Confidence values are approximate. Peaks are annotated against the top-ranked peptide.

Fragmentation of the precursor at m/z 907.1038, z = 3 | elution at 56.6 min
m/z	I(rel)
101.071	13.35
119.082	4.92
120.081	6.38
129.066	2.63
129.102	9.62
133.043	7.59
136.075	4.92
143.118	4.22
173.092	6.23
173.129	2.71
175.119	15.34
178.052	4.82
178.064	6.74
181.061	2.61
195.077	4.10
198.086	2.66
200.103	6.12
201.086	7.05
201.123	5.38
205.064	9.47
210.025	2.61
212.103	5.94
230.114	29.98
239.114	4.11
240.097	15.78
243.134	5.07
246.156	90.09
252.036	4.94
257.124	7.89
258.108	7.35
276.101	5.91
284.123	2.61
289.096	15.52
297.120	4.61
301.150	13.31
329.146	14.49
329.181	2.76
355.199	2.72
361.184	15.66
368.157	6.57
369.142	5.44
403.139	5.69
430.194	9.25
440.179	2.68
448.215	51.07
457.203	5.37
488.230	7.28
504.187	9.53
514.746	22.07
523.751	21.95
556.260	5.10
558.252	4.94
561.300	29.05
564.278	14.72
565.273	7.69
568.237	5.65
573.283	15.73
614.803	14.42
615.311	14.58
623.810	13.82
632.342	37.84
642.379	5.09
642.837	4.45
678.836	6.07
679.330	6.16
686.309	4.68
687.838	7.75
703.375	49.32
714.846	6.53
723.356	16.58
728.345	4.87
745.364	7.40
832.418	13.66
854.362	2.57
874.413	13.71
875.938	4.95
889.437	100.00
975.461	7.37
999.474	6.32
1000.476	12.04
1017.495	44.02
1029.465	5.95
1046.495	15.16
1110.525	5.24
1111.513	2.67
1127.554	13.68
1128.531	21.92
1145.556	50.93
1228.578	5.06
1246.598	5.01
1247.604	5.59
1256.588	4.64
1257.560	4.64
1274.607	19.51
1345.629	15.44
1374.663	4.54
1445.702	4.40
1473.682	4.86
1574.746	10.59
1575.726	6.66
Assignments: 175.119 -> y1 | 246.156 -> y2 | 361.184 -> y3 | 448.215 -> y4 | 561.300 -> y5 | 632.342 -> y6 | 703.375 -> y7 | 832.418 -> y8 | 889.437 -> y9 | 1017.495 -> y10 | 1274.607 -> y12 | 1345.629 -> y13 | 1473.682 -> y14 | 289.096 -> b2 | 403.139 -> b3 | 504.187 -> b4 | 745.364 -> b6 | 874.413 -> b7 | 975.461 -> b8 | 488.230 -> b8(2+) | 1046.495 -> b9 | 523.751 -> b9(2+) | 1145.556 -> b10 | 573.283 -> b10(2+) | 1246.598 -> b11 | 623.810 -> b11(2+) | 1374.663 -> b12 | 687.838 -> b12(2+) | 1445.702 -> b13 | 723.356 -> b13(2+) | 1574.746 -> b14 | 615.311 -> y6-NH3 | 999.474 -> y10-H2O | 1000.476 -> y10-NH3 | 1256.588 -> y12-H2O | 1257.560 -> y12-NH3 | 728.345 -> b6-NH3 | 1029.465 -> b9-NH3 | 514.746 -> b9-H2O(2+) | 1127.554 -> b10-H2O | 1128.531 -> b10-NH3 | 564.278 -> b10-H2O(2+) | 614.803 -> b11-H2O(2+) | 678.836 -> b12-H2O(2+) | 679.330 -> b12-NH3(2+) | 714.846 -> b13-NH3(2+) | 133.043 -> a1 | 173.092 -> internal TA | 173.129 -> internal VT-CO | 200.103 -> internal QA | 201.086 -> internal AE | 201.123 -> internal VT | 212.103 -> internal TQ-H2O | 230.114 -> internal TQ | 240.097 -> internal EQ-H2O | 243.134 -> internal LE | 257.124 -> internal QQ | 258.108 -> internal EQ | 301.150 -> internal TQA | 329.146 -> internal QAE | 329.181 -> internal VTQ | 430.194 -> internal TQAE | 457.203 -> internal QAEQ | 101.071 -> imm. Q | 1247.604 -> b11 13C
Call: C[+57.0215]QNTKLETAVTQAEQQGEAALSDAR (confidence 99%)
Elemental formula: C109H183N35O44S
Calculated monoisotopic mass: 2718.2879 Da
Precursor error: +0.6 ppm
Explained intensity: 86%
Bond coverage: 22 of 24
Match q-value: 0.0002
Observed mass: 2718.290 Da
Order not shown by the fragments: C1-Q2, K5-L6

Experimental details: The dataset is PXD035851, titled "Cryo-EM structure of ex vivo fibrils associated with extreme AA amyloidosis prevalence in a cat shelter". In terms of species, the sample is from Felis catus. AA amyloid fibrils were extracted post-mortem from the kidney of a domestic short hair cat that died of renal failure in a shelter with high AA amyloidosis prevalence. The fibril extract was analysed by cryo-EM for structure and by LC-MS/MS to identify the fibril protein (serum amyloid A). There is a single proteomics run and no comparison groups. Kidney amyloid fibrils extracted by collagenase digestion, Tris-EDTA homogenisation and water extraction; urea/DTT solubilised, alkylated, trypsin digested, C18 cleanup; nanoLC C18 70 min gradient, Q Exactive positive mode, top-10 HCD DDA. Cleaved with trypsin. Spectra were recorded on Q Exactive using HCD fragmentation.